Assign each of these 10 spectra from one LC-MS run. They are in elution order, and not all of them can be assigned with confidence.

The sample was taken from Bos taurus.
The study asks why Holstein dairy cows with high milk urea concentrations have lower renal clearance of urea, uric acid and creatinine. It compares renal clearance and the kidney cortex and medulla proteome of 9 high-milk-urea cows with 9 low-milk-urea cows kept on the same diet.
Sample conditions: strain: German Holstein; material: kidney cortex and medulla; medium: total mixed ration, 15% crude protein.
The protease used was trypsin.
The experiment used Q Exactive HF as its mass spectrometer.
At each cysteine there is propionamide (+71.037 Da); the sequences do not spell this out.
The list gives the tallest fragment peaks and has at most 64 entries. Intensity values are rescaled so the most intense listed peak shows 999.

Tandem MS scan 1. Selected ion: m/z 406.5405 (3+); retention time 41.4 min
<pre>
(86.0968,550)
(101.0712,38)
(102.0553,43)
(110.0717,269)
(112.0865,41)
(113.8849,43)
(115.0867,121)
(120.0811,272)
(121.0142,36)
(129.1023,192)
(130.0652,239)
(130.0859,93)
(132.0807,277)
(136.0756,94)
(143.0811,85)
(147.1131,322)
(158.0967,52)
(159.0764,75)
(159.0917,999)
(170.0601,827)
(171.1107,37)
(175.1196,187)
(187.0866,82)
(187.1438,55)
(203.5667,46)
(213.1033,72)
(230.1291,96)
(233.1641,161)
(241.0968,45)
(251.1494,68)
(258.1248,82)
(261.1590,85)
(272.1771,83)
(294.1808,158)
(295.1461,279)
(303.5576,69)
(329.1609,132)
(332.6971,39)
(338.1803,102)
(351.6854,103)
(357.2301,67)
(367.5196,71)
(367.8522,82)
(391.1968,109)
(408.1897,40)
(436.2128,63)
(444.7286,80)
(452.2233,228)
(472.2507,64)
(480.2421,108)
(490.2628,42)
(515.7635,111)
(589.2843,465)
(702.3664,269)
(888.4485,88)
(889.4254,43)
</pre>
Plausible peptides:
#1 WAAWLHNYR isolated at M+1 [confident, 99%]
Cleavages seen: 8 of 8 | Organism: Bos taurus | Precursor neutral mass: 1216.600 Da (M+1 peak)
Ion assignments: 159.0917 is W immonium, 86.0968 is L/I immonium, 589.2843 is y4, 295.1461 is y4++, 110.0717 is H immonium, 702.3664 is y5, 452.2233 is y3, 175.1196 is y1, 329.1609 is b3, 115.0867 is internal AA-CO, 515.7635 is y8++, 480.2421 is y7++, 351.6854 is y5++, 338.1803 is y2, 230.1291 is a2, 136.0756 is Y immonium, 888.4485 is y6, 143.0811 is internal AA, 258.1248 is b2, 444.7286 is y6++, 251.1494 is internal LH, 436.2128 is y6-NH3++, 112.0865 is R-NH3 immonium

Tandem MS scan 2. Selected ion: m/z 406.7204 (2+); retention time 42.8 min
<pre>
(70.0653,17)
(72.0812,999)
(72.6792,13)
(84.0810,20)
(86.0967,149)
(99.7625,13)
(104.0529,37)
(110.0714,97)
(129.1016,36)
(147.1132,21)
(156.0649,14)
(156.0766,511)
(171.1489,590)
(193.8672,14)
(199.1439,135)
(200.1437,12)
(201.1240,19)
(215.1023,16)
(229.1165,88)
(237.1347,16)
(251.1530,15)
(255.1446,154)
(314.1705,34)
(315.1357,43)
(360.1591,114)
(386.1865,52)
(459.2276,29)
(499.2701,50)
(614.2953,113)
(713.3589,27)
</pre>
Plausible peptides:
#1 VVDLMVH [confident, 99%]
Error: +0.0 ppm | Cleavages seen: 6 of 6 | Organism: Bos taurus | Precursor neutral mass: 811.426 Da
Ion assignments: 72.0812 is V immonium, 171.1489 is a2, 156.0766 is y1, 255.1446 is y2, 86.0967 is L/I immonium, 199.1439 is b2, 360.1591 is internal DLM, 614.2953 is y5, 110.0714 is H immonium, 229.1165 is internal DL, 386.1865 is y3, 499.2701 is y4, 104.0529 is M immonium, 314.1705 is b3, 459.2276 is internal VDLM, 713.3589 is y6, 201.1240 is internal DL-CO, 237.1347 is y2-H2O, 215.1023 is internal VD

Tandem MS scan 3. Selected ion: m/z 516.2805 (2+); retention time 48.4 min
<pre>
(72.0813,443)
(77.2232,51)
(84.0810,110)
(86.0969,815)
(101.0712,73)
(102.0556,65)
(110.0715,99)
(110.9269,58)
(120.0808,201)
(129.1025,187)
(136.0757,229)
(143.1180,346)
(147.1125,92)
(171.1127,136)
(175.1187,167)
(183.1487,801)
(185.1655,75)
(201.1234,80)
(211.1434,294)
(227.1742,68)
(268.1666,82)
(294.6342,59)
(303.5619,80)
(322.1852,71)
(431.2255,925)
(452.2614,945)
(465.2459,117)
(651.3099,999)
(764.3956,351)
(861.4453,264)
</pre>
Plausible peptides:
#1 VAPLGEE[Methyl]FR [fairly confident, 85%]
#2 VAPLGE[Methyl]EFR [doubtful, 5%]
The doubt is over which residue is modified.
Error: +1.6 ppm | Cleavages seen: 6 of 8 | Organism: Bos taurus | Precursor neutral mass: 1030.546 Da
Ion assignments, taking the likeliest candidate: 651.3099 is y5, 431.2255 is y7++, 86.0969 is L/I immonium, 183.1487 is internal PL-CO, 72.0813 is V immonium, 764.3956 is y6, 143.1180 is a2, 211.1434 is internal PL, 861.4453 is y7, 120.0808 is F immonium, 175.1187 is y1, 171.1127 is b2, 465.2459 is y3, 268.1666 is b3, 322.1852 is y2, 102.0556 is E immonium

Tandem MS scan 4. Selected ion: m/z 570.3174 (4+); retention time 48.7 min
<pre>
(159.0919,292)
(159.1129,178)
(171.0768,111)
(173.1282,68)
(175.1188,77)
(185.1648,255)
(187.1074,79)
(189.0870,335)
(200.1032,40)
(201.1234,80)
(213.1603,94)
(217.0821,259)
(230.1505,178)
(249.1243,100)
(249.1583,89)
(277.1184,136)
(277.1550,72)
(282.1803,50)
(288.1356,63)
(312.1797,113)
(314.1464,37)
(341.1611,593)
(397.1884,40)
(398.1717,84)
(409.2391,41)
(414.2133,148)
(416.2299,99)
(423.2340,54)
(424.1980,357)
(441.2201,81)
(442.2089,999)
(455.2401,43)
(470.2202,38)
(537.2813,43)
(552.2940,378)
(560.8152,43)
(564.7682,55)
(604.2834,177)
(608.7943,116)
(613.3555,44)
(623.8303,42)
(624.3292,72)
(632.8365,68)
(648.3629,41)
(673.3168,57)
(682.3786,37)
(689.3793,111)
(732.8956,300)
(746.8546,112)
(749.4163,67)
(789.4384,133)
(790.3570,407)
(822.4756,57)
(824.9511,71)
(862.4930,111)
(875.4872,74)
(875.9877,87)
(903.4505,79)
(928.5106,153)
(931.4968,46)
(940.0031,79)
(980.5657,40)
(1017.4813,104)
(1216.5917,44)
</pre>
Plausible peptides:
#1 VLSVETALSIQAHPNKELAEK isolated at M+1 [confident, 99%]
Cleavages seen: 10 of 20 | Organism: Bos taurus | Precursor neutral mass: 2277.240 Da (M+1 peak)
Ion assignments: 732.8956 is y13++, 185.1648 is a2, 928.5106 is y8, 789.4384 is y14++, 689.3793 is y12++, 416.2299 is y7++, 213.1603 is b2, 875.9877 is y16++ iso1, 940.0031 is y17++, 875.4872 is y16++, 624.3292 is y11-NH3++, 824.9511 is y15++, 632.8365 is y11++, 282.1803 is b3-H2O, 931.4968 is y17-NH3++, 623.8303 is y11-H2O++, 682.3786 is b7-H2O

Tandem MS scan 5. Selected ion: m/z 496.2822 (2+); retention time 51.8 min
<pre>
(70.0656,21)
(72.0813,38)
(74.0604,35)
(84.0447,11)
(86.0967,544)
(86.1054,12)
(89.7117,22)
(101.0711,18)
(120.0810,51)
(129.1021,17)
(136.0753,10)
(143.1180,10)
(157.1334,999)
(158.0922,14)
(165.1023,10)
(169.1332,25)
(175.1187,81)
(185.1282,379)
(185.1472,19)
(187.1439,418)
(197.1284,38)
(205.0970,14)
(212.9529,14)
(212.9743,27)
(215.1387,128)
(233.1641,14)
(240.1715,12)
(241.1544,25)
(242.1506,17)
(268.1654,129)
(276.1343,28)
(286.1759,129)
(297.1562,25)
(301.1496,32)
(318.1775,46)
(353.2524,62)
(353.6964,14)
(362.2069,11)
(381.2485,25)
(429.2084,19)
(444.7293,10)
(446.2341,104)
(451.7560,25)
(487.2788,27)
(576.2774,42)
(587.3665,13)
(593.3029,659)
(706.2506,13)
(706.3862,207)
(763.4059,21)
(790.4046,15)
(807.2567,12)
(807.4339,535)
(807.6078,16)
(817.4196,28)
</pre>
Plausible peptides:
#1 AITIFQE[Methyl]R [fairly confident, 90%]
Error: +0.0 ppm | Cleavages seen: 6 of 7 | Precursor neutral mass: 990.550 Da
Ion assignments: 157.1334 is a2, 593.3029 is y4, 86.0967 is L/I immonium, 807.4339 is y6, 187.1439 is internal IT-CO, 185.1282 is b2, 706.3862 is y5, 286.1759 is b3, 268.1654 is b3-H2O, 215.1387 is internal IT, 446.2341 is y3, 175.1187 is y1, 120.0810 is F immonium, 318.1775 is y2, 576.2774 is y4-NH3, 197.1284 is internal IT-H2O, 74.0604 is T immonium, 301.1496 is y2-NH3, 276.1343 is internal FQ, 487.2788 is precursor-H2O++, 451.7560 is y7-H2O++, 297.1562 is y4++, 381.2485 is b4-H2O, 429.2084 is y3-NH3, 101.0711 is Q immonium, 790.4046 is y6-NH3, 158.0922 is y1-NH3, 353.6964 is y5++, 84.0447 is Q-NH3 immonium, 362.2069 is internal TIF

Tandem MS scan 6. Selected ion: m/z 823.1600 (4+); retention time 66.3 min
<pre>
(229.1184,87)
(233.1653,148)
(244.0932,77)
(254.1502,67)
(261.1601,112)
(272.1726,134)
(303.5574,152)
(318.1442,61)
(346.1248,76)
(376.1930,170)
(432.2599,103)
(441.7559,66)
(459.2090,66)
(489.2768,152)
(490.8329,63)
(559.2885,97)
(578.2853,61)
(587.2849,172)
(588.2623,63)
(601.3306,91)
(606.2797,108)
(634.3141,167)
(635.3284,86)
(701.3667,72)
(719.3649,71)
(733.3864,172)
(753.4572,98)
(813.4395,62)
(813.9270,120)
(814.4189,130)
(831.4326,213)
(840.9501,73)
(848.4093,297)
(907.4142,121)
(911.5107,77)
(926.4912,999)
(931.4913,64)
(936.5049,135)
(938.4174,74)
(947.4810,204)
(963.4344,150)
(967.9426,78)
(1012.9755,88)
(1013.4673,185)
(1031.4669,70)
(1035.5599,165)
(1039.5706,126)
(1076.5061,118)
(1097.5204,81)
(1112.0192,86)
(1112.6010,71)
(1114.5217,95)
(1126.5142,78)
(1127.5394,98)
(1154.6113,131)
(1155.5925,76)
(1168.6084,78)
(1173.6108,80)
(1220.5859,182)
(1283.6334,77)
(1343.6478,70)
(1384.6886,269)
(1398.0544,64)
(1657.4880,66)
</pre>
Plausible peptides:
#1 GPVFGEPPALPHAGAVSLGEGQGSEVDVSDLGSR isolated at M+1 [fairly confident, 85%]
Cleavages seen: 9 of 33 | Organism: Bos taurus | Precursor neutral mass: 3288.611 Da (M+1 peak)
Ion assignments: 848.4093 is y8, 947.4810 is y9, 1220.5859 is y12, 587.2849 is b6, 733.3864 is y7, 634.3141 is y6, 1076.5061 is y10, 432.2599 is y4, 559.2885 is a6, 254.1502 is b3

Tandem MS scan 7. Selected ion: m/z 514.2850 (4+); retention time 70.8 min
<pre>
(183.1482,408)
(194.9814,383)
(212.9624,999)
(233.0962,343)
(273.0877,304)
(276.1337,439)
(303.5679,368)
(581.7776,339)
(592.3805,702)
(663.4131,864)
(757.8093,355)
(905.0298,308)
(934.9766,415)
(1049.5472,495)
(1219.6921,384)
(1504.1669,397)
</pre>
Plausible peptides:
#1 MELLHPLGSDSPIAGFLKK isolated at M+1 [tentative, 60%]
Precursor neutral mass: 2053.111 Da (M+1 peak)
Ion assignments: 663.4131 is y6, 592.3805 is y5, 276.1337 is internal AGF, 1219.6921 is y12, 233.0962 is a2, 581.7776 is b11-H2O++

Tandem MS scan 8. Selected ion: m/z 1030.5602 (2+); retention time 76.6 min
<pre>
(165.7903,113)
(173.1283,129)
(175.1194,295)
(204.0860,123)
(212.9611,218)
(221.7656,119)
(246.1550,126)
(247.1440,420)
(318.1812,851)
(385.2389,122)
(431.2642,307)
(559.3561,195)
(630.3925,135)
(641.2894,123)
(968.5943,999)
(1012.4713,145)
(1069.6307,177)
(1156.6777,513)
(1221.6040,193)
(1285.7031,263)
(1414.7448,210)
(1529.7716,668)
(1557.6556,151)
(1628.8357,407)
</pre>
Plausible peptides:
#1 VFALVDEESTPQLATVLAR isolated at M+1 [confident, 99%]
Cleavages seen: 13 of 18 | Organism: Bos taurus | Precursor neutral mass: 2059.106 Da (M+1 peak)
Ion assignments: 968.5943 is y9, 318.1812 is b3, 1529.7716 is y14, 1156.6777 is y11, 247.1440 is b2, 1628.8357 is y15, 431.2642 is b4, 175.1194 is y1, 1285.7031 is y12, 1414.7448 is y13, 559.3561 is y5, 1069.6307 is y10, 630.3925 is y6, 246.1550 is y2

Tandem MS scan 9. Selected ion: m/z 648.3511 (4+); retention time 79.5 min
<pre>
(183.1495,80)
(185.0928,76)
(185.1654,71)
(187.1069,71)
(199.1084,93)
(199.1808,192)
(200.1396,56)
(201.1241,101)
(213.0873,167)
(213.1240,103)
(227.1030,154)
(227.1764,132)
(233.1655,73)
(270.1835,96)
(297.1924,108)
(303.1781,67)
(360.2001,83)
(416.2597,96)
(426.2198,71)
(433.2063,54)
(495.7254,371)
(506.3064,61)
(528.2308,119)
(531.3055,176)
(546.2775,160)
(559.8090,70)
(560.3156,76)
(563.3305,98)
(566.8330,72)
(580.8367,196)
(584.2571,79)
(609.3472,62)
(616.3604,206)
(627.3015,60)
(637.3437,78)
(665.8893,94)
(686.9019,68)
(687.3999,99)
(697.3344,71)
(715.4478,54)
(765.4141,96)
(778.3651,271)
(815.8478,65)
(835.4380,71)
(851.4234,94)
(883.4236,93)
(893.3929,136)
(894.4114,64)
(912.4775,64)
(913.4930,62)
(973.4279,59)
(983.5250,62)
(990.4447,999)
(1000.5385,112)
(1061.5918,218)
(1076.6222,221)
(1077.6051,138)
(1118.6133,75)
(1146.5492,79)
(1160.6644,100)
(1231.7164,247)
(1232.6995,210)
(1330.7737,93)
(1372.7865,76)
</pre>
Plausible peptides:
#1 LLLAHPSITDVAVIGVPDMTWGQR isolated at M+1 [confident, 99%]
Cleavages seen: 12 of 23 | Organism: Bos taurus | Precursor neutral mass: 2589.375 Da (M+1 peak)
Ion assignments: 990.4447 is y8, 495.7254 is y8++, 778.3651 is y6, 1231.7164 is b12, 1061.5918 is b10, 616.3604 is b12++, 580.8367 is b11++, 199.1808 is a2, 531.3055 is b10++, 213.0873 is internal PD, 546.2775 is y4, 893.3929 is y7, 227.1764 is b2, 201.1241 is internal SI, 1160.6644 is b11, 270.1835 is internal VAV, 665.8893 is b13++, 1330.7737 is b13, 360.2001 is y3, 1146.5492 is y10, 185.0928 is internal PS, 303.1781 is y2, 973.4279 is y8-NH3

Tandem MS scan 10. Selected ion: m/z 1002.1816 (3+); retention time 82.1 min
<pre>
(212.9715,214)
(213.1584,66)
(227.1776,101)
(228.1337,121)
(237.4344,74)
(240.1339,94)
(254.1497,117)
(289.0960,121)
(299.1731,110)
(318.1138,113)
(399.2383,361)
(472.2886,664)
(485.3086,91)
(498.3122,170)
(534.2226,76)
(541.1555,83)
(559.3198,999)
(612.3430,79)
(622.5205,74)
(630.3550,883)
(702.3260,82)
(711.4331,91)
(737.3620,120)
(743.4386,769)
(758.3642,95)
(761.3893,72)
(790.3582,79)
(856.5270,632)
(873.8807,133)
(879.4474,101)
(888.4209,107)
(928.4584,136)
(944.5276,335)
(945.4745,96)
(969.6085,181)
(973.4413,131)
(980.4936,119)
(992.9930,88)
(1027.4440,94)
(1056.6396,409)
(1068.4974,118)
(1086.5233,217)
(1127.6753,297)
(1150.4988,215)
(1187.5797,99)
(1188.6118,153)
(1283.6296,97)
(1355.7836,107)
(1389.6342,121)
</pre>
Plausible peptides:
#1 VLWVGDCELTNSSCGGLASLLLASPSLR isolated at M+1 [fairly confident, 95%]
Cleavages seen: 14 of 27 | Organism: Bos taurus | Precursor neutral mass: 3003.523 Da (M+1 peak)
Ion assignments: 559.3198 is y5, 630.3550 is y6, 743.4386 is y7, 472.2886 is y4, 856.5270 is y8, 1056.6396 is y10, 399.2383 is b3, 1127.6753 is y11, 1086.5233 is b9, 969.6085 is y9, 498.3122 is b4, 973.4413 is b8, 289.0960 is internal CGG, 228.1337 is y4-NH3++, 299.1731 is internal GGLA, 1187.5797 is b10, 485.3086 is y9++, 612.3430 is y6-H2O, 213.1584 is b2